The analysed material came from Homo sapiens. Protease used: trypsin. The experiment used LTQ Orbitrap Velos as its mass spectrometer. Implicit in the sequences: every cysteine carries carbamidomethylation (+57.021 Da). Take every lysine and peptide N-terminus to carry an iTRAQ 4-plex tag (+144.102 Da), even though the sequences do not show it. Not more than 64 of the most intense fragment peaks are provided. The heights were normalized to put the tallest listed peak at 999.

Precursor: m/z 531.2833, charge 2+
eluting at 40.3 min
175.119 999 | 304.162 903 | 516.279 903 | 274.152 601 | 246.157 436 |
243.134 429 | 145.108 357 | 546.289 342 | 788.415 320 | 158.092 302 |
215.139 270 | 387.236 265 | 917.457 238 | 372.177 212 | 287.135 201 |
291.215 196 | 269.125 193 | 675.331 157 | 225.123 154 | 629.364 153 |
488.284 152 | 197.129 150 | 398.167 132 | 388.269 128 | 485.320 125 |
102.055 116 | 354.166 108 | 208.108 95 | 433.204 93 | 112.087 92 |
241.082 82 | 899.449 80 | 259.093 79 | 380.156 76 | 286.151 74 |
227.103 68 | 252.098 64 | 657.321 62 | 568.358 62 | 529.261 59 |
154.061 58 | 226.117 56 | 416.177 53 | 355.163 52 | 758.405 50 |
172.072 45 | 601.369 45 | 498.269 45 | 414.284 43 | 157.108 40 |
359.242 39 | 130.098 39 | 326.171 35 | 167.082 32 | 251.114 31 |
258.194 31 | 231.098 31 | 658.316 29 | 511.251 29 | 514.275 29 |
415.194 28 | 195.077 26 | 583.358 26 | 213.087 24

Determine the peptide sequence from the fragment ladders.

The neutral mass is 1060.552 Da for the 2+ precursor at m/z 531.2833.

We read the y series from the C-terminus, starting from water plus a proton (19.018):
y1 175.119: +156.101 = R
y2 304.162: +129.043 = E
y3 433.204: +129.042 = E
y4 546.289: +113.085 = L/I
y5 675.331: +129.042 = E
y6 788.415: +113.084 = L/I
Remainder from the last y ion to MH+: 273.14 = E with the terminal +144.10

b-ion ladder, read starting at the N-terminus, from a single proton (1.007):
b1 274.152: +273.145 = E with the terminal +144.10
b2 387.236: +113.084 = L/I
b3 516.279: +129.043 = E
b4 629.364: +113.085 = L/I
b5 758.405: +129.041 = E
Last b -> MH+ - H2O (whole peptide): 285.14 = possibly E + R, or V + W (order not shown)

The assignment is ELEIEER, and calculation gives its mass as 1060.552 Da. The masses do not tell L from I, so that choice is not read from the ladders.

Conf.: 0.99
Peak annotations: immonium E 102.055, immonium R-NH3 112.087, cleaved tag 145.108, y1-H2O 157.108, y1-NH3 158.092, y1 175.119, internal LE-CO 215.139, internal LE-H2O 225.123, internal EE-CO 231.098, internal EE-H2O 241.082, internal LE 243.134, a1 246.157, internal EE 259.093, b1 274.152, y2-H2O 286.151, y2-NH3 287.135, y2 304.162, internal EIE-H2O 354.166, a2 359.242, internal EIE 372.177, b2 387.236, y3-H2O 415.194, y3-NH3 416.177, y3 433.204, a3 488.284, b3-H2O 498.269, b3 516.279, y4-NH3 529.261, y4 546.289, a4 601.369, b4 629.364, y5-H2O 657.321, y5 675.331, b5 758.405, y6 788.415